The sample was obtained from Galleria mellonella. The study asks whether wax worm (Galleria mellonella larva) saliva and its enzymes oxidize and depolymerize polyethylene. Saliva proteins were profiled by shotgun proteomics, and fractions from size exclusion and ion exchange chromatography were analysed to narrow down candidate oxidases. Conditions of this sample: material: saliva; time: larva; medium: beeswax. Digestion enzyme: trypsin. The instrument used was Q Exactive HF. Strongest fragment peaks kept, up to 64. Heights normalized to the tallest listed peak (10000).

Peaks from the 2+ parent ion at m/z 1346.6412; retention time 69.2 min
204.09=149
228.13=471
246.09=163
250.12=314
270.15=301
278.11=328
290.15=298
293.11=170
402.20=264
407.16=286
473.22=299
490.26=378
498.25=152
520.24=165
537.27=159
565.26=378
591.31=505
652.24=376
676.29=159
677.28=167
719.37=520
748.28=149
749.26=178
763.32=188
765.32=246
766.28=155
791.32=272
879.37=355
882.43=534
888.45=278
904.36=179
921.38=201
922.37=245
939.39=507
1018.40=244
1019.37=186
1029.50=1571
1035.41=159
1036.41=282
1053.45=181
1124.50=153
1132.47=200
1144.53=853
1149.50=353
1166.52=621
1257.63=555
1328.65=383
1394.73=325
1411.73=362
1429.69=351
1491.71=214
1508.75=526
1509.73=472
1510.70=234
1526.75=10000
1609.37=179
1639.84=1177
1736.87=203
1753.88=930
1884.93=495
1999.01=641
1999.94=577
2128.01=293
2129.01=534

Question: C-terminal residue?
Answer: Residue: aspartate (D).

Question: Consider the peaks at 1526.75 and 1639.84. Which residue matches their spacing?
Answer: The step is 113.09; leucine or isoleucine (L/I) has residue mass 113.08 and matches it.

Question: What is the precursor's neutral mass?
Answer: It is 2691.268 Da, since (m/z − 1.00728) × 2 gives that value.

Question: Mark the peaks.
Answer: 290.15 = y(2); 490.26 = y(4); 591.31 = y(5); 719.37 = y(6); 882.43 = y(7); 1029.50 = y(8); 1144.53 = y(9); 1257.63 = y(10); 1328.65 = y(11); 1429.69 = y(12); 1526.75 = y(13); 1639.84 = y(14); 1753.88 = y(15); 1884.93 = y(16); 2128.01 = y(18); 402.20 = b(4); 565.26 = b(5); 939.39 = b(8); 1053.45 = b(9); 1166.52 = b(10); 1508.75 = y(13)-H2O; 1509.73 = y(13)-NH3; 1736.87 = y(15)-NH3; 270.15 = b(3)-H2O; 676.29 = b(6)-H2O; 677.28 = b(6)-NH3; 791.32 = b(7)-NH3; 921.38 = b(8)-H2O; 922.37 = b(8)-NH3; 1035.41 = b(9)-H2O; 1036.41 = b(9)-NH3; 1149.50 = b(10)-NH3; 228.13 = IN internal; 246.09 = NM internal; 250.12 = NY-CO internal; 278.11 = NY internal; 293.11 = YE internal; 407.16 = NYE internal; 473.22 = NMNI internal; 520.24 = INYE internal; 2129.01 = y(18) iso1

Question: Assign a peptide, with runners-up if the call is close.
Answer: SSINYENMNIPTALDFYQTSLRD (0.99)

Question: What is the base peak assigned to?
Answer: Peak at m/z 1526.75, assigned y(13): the last 13 residues (PTALDFYQTSLRD), charge 1+.

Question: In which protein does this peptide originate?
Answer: Arylphorin (LOC113516268, Q24995), residues 405 to 427.